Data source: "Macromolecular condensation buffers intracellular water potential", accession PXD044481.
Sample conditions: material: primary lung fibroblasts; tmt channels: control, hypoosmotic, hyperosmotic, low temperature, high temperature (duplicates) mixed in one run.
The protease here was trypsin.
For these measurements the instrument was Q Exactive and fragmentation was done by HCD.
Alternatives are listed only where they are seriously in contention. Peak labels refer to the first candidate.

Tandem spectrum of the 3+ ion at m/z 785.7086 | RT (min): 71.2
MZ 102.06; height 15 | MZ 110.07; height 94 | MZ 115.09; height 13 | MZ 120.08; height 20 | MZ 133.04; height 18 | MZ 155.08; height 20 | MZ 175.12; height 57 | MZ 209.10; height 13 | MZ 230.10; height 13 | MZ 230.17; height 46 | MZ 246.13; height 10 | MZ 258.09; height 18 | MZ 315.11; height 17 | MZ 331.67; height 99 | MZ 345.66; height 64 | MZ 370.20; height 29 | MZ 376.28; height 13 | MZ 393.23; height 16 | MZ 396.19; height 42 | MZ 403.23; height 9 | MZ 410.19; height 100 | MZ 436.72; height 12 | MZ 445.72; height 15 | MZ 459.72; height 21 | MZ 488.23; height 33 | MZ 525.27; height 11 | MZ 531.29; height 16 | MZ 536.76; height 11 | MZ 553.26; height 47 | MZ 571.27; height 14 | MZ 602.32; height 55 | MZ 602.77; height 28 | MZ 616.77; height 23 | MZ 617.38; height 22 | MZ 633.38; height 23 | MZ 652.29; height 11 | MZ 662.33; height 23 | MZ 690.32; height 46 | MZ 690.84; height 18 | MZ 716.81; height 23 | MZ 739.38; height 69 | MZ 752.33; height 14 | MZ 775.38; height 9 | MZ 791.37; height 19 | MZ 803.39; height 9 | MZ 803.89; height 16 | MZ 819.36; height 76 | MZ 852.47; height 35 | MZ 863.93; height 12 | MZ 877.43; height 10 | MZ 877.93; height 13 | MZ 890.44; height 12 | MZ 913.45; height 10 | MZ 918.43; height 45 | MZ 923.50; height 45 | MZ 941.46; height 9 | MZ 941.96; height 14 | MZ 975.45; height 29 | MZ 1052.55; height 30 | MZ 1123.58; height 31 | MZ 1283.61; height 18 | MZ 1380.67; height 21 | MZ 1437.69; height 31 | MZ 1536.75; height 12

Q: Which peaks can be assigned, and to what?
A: 175.12 -> y1 | 403.23 -> y3 | 531.29 -> y4 | 602.32 -> y5 | 739.38 -> y6 | 370.20 -> y6^2+ | 852.47 -> y7 | 923.50 -> y8 | 1052.55 -> y9 | 1123.58 -> y10 | 1283.61 -> y11 | 1380.67 -> y12 | 690.84 -> y12^2+ | 1437.69 -> y13 | 1536.75 -> y14 | 393.23 -> b1 | 553.26 -> b2 | 690.32 -> b3 | 345.66 -> b3^2+ | 819.36 -> b4 | 410.19 -> b4^2+ | 918.43 -> b5 | 459.72 -> b5^2+ | 975.45 -> b6 | 488.23 -> b6^2+ | 536.76 -> b7^2+ | 616.77 -> b8^2+ | 652.29 -> b9^2+ | 716.81 -> b10^2+ | 752.33 -> b11^2+ | 525.27 -> a2 | 662.33 -> a3 | 791.37 -> a4 | 890.44 -> a5 | 155.08 -> int(GP) | 209.10 -> int(HA) | 230.10 -> int(PC(+57.02)-CO) | 258.09 -> int(PC(+57.02)) | 315.11 -> int(GPC(+57.02)) | 102.06 -> imm(E) | 110.07 -> imm(H) | 133.04 -> imm(C(cam)) | 230.17 -> intact tag

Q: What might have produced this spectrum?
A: (+229.16)-YC(+57.02)HEVGPC(+57.02)AEALHAQVER - very strong

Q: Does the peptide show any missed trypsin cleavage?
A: Zero missed sites.